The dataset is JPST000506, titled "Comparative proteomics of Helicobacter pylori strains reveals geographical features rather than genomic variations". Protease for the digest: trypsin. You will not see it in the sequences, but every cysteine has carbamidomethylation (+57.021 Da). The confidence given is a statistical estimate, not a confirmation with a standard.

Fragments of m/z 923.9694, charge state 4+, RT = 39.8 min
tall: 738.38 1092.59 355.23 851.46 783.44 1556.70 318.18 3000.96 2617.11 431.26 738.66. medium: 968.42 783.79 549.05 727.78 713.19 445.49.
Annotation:
- y3, 318.18
- y4, 431.26
- y7, 738.38
- y8, 851.46
- b3, 355.23
- b17, 1556.70
Proposed peptide: LIQPNNGGSGGSNESSGFGLGSAILGSAAGAILGSYIGNK
Estimated probability: 0.60
Lower-ranked matches: nothing close